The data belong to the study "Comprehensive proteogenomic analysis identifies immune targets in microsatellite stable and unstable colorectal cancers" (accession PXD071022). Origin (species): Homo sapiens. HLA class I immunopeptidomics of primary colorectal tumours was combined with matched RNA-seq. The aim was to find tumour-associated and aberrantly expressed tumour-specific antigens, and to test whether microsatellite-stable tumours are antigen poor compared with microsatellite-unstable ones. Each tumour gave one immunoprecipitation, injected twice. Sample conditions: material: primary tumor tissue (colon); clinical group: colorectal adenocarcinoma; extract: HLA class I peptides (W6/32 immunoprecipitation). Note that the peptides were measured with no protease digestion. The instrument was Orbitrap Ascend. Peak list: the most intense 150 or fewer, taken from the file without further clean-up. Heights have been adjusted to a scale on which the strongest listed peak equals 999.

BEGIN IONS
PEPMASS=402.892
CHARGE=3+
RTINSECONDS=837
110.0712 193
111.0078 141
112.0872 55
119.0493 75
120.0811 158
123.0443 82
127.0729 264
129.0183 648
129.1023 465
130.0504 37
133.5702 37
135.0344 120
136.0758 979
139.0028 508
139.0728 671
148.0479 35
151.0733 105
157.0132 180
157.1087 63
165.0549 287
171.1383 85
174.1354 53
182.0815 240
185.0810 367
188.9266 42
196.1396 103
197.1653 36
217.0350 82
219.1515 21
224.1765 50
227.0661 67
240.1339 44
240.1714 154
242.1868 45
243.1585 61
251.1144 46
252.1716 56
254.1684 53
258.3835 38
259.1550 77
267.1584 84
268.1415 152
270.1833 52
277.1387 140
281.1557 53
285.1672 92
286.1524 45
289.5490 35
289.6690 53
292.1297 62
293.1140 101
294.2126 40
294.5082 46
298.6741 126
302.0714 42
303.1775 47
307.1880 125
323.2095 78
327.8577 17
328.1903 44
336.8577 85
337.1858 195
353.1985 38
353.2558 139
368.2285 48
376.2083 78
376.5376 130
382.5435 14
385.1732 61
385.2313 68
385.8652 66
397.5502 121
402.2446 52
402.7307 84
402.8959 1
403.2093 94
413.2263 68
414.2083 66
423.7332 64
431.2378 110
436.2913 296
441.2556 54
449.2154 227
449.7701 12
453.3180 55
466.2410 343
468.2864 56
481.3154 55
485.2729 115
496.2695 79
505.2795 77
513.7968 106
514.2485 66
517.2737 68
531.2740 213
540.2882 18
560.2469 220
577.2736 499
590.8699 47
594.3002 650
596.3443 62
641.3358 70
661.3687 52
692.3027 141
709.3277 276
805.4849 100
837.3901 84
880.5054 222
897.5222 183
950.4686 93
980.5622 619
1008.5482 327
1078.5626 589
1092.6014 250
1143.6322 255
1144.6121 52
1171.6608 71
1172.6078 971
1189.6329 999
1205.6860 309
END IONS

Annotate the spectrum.
182.0815 y1; 466.2410 y3; 594.3002 y4; 709.3277 y5; 837.3901 y6; 950.4686 y7; 1078.5626 y8; 129.1023 b2^2; 307.1880 b5^2; 897.5222 b7; 292.1297 y2-H2O; 293.1140 y2-NH3; 449.2154 y3-NH3; 577.2736 y4-NH3; 692.3027 y5-NH3; 531.2740 y8-NH3^2; 240.1714 b2-NH3; 353.2558 b3-NH3; 481.3154 b4-NH3; 596.3443 b5-NH3; 298.6741 b5-NH3^2; 880.5054 b7-NH3; 413.2263 int(QRQ); 485.2729 int(KLQD); 112.0872 imm. R-NH3; 136.0758 imm. Y

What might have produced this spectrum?
1) KKLQDQRQY - 99%

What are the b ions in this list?
b2, b5 and b7.